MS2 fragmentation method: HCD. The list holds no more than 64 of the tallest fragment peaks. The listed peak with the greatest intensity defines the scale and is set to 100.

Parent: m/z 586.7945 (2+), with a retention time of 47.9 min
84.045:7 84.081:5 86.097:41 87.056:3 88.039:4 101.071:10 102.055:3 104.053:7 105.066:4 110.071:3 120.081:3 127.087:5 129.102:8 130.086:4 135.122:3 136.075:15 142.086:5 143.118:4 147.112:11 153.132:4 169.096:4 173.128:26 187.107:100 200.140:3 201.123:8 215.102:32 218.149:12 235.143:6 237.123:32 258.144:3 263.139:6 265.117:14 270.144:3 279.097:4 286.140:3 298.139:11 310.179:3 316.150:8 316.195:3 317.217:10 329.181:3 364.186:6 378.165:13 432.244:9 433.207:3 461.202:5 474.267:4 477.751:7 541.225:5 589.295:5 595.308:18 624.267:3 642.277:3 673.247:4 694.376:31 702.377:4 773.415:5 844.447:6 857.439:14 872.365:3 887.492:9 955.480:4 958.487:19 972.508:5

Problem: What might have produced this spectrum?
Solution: DVTYVYDVAK
Est. probability: 99%
Close rivals: none

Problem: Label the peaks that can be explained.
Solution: {"84.081": "immonium K-NH3", "88.039": "a1", "129.102": "y1-H2O", "130.086": "y1-NH3", "136.075": "immonium Y", "147.112": "y1", "187.107": "a2", "200.140": "y2-H2O", "201.123": "y2-NH3", "215.102": "b2", "218.149": "y2", "235.143": "internal YV-CO", "237.123": "internal TY-CO", "263.139": "internal YV", "265.117": "internal TY", "279.097": "internal YD", "286.140": "internal DVA", "298.139": "b3-H2O", "316.150": "b3", "317.217": "y3", "364.186": "internal VTY", "378.165": "internal VYD", "432.244": "y4", "461.202": "b4-H2O", "541.225": "internal YVYD", "595.308": "y5", "694.376": "y6", "857.439": "y7", "958.487": "y8"}

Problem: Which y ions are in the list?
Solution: y1, y2, y3, y4, y5, y6, y7 and y8.

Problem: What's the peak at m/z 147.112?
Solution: The identity of the m/z 147.112 peak is y1: the last residue (K), charge 1+.

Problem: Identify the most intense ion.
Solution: m/z 187.107 is labelled a2, which refers to the first 2 residues (DV), charge 1+, minus CO.